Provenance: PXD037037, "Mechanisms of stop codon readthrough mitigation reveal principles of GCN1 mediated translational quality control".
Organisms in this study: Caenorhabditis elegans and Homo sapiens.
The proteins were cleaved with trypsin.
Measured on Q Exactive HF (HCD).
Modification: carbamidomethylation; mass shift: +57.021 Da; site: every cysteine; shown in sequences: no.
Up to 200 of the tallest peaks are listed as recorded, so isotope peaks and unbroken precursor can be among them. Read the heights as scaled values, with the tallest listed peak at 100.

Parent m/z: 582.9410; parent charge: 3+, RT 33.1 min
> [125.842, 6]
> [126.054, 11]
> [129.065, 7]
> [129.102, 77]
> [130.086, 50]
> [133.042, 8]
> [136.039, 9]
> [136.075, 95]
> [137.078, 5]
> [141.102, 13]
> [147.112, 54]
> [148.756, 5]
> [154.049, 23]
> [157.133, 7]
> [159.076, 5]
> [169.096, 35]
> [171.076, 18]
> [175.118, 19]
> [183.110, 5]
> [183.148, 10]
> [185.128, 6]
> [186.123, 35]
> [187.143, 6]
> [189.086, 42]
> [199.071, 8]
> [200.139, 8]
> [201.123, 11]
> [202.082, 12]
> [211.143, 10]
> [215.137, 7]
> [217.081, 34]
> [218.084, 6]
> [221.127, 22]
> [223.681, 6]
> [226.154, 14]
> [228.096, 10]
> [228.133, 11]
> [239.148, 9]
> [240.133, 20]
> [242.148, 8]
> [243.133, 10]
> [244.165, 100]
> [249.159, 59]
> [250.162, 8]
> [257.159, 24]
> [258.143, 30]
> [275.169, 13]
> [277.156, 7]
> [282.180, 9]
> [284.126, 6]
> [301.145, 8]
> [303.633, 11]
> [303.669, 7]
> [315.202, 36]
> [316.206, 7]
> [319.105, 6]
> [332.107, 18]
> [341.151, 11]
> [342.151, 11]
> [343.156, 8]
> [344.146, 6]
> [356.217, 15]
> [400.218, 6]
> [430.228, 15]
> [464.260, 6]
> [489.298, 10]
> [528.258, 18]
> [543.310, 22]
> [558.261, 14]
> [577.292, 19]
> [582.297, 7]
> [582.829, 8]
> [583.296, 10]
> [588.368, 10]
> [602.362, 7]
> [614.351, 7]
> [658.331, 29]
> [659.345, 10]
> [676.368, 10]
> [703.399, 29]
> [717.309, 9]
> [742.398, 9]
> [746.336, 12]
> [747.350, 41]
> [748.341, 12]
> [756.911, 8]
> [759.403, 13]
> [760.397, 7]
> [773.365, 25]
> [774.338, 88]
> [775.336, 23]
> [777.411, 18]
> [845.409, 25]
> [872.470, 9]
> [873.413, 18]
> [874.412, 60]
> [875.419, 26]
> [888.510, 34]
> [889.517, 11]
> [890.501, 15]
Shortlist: {"SETRENGVTDDLDAPK": 0.99}
Modified residues: none
Chemical formula: C70H115N21O31
Calculated mass: 1745.8068 Da
Mass error: -3.2 ppm
Explained intensity: 44%
Backbone bonds with an ion: 11 of 15
Organism: Homo sapiens
Residues whose order the peaks leave open: S1-E2, T3-N6
Fragment annotation: 147.112 (y(1)) | 244.165 (y(2)) | 315.202 (y(3)) | 430.228 (y(4)) | 543.310 (y(5)) | 658.331 (y(6)) | 773.365 (y(7)) | 874.412 (y(8)) | 217.081 (b(2)) | 717.309 (b(6)) | 774.338 (b(7)) | 129.102 (y(1)-H2O) | 130.086 (y(1)-NH3) | 226.154 (y(2)-H2O) | 199.071 (b(2)-H2O) | 189.086 (a(2)) | 746.336 (a(7)) | 240.133 (int(GVT-H2O)) | 258.143 (int(GVT)) | 332.107 (int(TDD)) | 344.146 (int(DDL)) | 218.084 (b(2) isotope) | 316.206 (y(3) isotope) | 775.336 (b(7) isotope) | 875.419 (y(8) isotope)